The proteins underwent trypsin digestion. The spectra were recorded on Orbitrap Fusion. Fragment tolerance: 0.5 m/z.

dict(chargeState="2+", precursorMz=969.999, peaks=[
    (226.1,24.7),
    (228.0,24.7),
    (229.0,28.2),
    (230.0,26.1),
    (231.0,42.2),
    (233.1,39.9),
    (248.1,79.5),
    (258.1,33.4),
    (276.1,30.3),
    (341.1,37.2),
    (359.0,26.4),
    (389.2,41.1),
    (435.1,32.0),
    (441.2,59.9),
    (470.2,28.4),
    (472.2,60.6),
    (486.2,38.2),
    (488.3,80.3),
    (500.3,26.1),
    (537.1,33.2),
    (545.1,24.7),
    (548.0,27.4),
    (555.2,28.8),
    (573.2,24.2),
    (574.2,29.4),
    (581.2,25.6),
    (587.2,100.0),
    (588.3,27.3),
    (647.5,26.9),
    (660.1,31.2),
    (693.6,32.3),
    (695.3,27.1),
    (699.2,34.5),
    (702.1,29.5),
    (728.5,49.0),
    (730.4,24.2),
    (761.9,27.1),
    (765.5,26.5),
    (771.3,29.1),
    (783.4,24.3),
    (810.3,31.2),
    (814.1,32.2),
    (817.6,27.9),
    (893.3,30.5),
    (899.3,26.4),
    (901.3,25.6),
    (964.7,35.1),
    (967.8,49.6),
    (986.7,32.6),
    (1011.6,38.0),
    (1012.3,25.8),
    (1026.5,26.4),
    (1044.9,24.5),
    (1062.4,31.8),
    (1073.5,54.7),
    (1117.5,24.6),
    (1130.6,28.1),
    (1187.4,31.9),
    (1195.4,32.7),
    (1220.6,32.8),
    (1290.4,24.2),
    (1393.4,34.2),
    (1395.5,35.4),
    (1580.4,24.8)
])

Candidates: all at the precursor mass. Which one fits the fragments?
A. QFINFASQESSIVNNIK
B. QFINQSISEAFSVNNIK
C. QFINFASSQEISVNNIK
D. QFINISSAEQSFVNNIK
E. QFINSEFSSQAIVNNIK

QFINSEFSSQAIVNNIK, choice E. Count the b and y ions that match: 4 for A, 5 for B, 5 for C, 4 for D and 10 for E.

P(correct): 0.99
Peak labels: y5 = 587.2; y4 = 488.3; a2 = 248.1; y10 = 1073.5; b3 = 389.2; b4-NH3 = 486.2; b2-H2O = 258.1; y10^2 = 537.1; y11 = 1220.6; y9 = 986.7; b2 = 276.1; b6-NH3 = 702.1; y7 = 771.3; y4-H2O = 470.2; y5 M+1 = 588.3; y8 = 899.3; b5-NH3 = 573.2